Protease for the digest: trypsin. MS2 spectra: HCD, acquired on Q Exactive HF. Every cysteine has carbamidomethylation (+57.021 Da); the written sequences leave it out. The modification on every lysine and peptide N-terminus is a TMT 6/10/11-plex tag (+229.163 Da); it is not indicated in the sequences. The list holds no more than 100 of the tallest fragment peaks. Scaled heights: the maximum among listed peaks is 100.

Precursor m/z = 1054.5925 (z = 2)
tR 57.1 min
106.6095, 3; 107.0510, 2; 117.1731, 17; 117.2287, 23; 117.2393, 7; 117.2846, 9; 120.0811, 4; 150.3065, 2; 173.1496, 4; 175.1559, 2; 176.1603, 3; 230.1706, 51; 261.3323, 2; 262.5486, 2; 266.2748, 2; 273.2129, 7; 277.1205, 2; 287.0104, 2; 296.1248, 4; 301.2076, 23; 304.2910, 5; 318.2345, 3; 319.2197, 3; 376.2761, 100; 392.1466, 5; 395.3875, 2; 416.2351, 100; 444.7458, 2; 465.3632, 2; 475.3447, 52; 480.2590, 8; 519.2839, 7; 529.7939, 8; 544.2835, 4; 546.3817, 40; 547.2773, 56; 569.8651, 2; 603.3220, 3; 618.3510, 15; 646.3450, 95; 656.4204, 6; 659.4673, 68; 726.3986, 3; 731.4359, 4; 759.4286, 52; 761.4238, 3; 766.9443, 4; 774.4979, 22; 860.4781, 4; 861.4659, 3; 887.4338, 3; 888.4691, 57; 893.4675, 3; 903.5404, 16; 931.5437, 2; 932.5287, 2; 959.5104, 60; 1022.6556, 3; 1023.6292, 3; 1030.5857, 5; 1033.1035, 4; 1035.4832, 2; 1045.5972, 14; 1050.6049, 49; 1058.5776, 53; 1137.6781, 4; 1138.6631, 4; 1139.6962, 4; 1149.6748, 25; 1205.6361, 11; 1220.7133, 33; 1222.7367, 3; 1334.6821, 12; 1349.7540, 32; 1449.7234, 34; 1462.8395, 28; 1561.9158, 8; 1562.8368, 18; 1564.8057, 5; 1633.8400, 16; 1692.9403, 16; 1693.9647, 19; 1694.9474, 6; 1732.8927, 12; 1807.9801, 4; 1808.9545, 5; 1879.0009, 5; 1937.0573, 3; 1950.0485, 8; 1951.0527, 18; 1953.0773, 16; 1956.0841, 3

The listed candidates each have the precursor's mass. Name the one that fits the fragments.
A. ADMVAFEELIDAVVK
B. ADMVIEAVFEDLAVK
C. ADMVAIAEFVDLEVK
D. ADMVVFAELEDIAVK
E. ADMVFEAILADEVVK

(B)

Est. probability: 0.99
Assigned peaks:
120.0811  imm. F
230.1706  cleaved tag
273.2129  a1
277.1205  FE internal
301.2076  b1
376.2761  y1
392.1466  FED internal
416.2351  b2
475.3447  y2
519.2839  a3
546.3817  y3
547.2773  b3
618.3510  a4
646.3450  b4
659.4673  y4
731.4359  a5
759.4286  b5
774.4979  y5
860.4781  a6
888.4691  b6
903.5404  y6
959.5104  b7
1030.5857  a8
1050.6049  y7
1058.5776  b8
1149.6748  y8
1205.6361  b9
1220.7133  y9
1334.6821  b10
1349.7540  y10
1449.7234  b11
1462.8395  y11
1561.9158  y12
1633.8400  b13
1692.9403  y13
1732.8927  b14
1807.9801  y14